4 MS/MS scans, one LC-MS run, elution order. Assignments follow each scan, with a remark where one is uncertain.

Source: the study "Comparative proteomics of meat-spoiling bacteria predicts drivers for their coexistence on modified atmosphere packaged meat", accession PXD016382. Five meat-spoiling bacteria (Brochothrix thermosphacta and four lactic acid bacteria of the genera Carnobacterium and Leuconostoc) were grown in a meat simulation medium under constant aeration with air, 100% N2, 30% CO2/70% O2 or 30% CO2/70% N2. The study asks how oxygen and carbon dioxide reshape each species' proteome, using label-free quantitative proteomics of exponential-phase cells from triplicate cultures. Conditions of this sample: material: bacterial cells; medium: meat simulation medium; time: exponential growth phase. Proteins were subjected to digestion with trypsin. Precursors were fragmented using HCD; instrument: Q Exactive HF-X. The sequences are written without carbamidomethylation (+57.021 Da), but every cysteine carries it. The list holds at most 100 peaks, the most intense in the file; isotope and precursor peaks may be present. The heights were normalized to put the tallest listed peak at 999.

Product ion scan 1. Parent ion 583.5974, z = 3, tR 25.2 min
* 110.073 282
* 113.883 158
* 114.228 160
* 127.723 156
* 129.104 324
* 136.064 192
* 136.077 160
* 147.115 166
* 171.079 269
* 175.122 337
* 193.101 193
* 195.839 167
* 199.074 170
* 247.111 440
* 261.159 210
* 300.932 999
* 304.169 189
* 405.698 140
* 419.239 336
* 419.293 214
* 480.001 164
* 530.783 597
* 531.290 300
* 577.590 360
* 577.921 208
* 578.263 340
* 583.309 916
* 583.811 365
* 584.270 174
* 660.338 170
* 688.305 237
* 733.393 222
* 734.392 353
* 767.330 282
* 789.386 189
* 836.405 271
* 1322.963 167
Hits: unidentified

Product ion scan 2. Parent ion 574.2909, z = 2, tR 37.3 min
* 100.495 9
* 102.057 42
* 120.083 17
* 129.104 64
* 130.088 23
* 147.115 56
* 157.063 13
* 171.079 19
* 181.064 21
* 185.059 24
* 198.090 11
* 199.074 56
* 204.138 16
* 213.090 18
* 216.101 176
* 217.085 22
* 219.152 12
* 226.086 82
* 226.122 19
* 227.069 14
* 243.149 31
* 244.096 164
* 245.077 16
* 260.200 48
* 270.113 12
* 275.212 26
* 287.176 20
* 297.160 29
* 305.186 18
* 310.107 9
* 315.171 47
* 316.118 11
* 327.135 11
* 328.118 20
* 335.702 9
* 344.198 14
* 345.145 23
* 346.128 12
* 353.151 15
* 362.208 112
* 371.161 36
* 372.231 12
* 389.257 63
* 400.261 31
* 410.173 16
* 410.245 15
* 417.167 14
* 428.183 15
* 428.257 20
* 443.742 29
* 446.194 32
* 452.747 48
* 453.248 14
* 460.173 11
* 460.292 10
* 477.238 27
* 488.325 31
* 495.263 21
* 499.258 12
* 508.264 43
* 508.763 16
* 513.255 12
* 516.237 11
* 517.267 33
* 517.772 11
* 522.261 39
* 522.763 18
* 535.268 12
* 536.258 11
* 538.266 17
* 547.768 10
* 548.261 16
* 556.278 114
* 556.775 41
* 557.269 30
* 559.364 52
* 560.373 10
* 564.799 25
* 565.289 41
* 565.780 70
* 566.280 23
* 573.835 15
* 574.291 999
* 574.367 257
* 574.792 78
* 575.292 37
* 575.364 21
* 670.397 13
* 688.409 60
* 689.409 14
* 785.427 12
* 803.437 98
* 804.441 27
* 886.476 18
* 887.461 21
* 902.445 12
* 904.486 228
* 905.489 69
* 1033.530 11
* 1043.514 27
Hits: no reliable match

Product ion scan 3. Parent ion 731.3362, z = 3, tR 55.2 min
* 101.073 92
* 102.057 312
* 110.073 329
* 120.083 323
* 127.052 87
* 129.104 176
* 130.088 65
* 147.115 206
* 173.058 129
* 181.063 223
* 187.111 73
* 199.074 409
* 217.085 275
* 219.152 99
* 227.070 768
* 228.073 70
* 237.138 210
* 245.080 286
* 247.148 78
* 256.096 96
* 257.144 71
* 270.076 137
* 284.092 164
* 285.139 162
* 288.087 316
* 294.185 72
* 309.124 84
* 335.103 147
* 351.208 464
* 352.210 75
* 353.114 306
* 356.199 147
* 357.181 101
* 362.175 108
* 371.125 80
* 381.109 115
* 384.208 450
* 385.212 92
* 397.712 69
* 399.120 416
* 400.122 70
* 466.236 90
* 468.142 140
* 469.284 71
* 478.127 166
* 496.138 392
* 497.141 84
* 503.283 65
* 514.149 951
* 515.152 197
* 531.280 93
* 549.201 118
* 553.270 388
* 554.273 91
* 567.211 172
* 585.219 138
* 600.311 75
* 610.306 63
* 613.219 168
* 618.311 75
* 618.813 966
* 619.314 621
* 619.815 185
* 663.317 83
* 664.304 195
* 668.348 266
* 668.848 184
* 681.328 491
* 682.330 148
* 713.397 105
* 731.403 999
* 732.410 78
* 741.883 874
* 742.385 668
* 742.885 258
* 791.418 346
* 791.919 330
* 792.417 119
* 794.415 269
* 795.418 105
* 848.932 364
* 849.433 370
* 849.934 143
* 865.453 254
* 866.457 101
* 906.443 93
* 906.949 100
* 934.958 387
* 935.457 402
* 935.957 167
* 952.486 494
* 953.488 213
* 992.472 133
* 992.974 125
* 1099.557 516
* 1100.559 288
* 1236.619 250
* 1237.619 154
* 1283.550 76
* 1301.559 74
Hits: not identified

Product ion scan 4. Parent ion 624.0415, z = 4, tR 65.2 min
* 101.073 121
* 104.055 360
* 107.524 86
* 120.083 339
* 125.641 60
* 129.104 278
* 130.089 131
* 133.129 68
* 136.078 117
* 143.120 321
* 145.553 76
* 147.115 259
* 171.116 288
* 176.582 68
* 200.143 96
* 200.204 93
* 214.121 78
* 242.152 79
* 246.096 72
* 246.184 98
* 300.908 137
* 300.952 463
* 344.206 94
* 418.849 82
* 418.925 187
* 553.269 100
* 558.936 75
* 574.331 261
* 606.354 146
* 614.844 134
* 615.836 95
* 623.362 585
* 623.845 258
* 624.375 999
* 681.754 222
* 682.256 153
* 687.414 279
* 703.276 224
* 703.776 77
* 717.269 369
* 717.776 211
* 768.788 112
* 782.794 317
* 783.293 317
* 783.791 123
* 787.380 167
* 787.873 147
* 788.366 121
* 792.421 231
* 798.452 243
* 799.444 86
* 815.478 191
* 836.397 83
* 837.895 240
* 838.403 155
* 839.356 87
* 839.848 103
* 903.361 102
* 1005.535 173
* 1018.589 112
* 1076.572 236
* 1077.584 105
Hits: unassigned